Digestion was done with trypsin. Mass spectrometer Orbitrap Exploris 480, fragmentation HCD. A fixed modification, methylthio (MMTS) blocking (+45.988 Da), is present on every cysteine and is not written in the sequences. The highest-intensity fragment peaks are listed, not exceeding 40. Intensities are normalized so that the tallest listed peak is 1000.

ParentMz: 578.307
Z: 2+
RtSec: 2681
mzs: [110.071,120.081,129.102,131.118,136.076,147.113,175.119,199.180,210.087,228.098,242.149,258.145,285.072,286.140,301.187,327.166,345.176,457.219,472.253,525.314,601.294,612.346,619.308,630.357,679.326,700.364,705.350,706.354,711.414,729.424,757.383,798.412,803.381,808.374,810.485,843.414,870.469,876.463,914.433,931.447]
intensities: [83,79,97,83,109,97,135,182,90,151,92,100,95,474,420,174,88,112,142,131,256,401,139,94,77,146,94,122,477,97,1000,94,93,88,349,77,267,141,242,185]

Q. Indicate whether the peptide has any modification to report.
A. No, none.

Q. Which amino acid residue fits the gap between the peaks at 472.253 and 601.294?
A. Gap of 129.041 observed, consistent with residue mass 129.043 for glutamate (E).

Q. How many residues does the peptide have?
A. It contains 12 residues.

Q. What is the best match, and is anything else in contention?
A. GDIIGVEGNPGK
Match confidence: 0.99
Runners-up: nothing close

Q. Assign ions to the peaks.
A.
129.102  y1-18
147.113  y1
258.145  a3
286.140  b3
301.187  y3
472.253  y5
601.294  y6
700.364  y7
757.383  y8
870.469  y9

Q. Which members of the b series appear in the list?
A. b3.

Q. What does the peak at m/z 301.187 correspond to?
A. m/z: 301.187 | Ion: y3 | Description: the last 3 residues (PGK), charge 1+

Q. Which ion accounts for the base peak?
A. The ion y8 accounts for m/z 757.383: the last 8 residues (GVEGNPGK), charge 1+.